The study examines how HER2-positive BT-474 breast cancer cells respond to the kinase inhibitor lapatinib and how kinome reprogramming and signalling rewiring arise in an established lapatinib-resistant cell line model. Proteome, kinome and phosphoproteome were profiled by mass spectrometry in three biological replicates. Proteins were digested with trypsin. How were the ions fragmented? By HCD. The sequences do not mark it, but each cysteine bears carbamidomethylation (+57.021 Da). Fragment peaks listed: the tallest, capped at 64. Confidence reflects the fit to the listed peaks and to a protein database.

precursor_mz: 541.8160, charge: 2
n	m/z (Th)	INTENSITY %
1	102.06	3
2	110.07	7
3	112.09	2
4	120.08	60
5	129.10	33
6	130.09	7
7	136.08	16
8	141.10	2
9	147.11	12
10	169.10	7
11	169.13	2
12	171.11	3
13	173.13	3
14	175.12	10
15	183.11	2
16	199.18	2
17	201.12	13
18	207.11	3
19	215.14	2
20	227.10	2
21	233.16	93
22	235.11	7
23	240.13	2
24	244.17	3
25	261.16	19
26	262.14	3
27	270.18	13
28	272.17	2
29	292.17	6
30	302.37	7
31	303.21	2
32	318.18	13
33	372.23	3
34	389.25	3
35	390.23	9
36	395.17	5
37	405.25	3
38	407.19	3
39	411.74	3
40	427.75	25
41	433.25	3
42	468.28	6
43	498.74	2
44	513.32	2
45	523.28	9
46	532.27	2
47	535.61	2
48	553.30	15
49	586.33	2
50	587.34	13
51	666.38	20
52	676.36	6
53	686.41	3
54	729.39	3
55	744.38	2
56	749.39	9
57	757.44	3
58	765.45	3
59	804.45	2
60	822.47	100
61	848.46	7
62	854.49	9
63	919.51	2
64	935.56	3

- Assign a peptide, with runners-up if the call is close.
  FIGVLYKDK [99%]

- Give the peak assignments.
  immonium F: 120.08
y1-H2O: 129.10
y1-NH3: 130.09
immonium Y: 136.08
y1: 147.11
int IG: 171.11
a2: 233.16
b2: 261.16
y2: 262.14
int IGV: 270.18
int YK: 292.17
b3: 318.18
y3-H2O: 372.23
y3: 390.23
int LYK: 405.25
int YKD: 407.19
y7(2+): 411.74
int GVLY: 433.25
y8(2+): 468.28
y4: 553.30
y5: 666.38
y6: 765.45
y7: 822.47
y8: 935.56

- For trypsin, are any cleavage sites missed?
  n = 1; after K7.

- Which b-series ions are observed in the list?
  b2 and b3.

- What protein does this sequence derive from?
  LIM domain kinase 1 (LIMK1, P53667), residues 399 to 407; number of other genes with the same peptide: 1.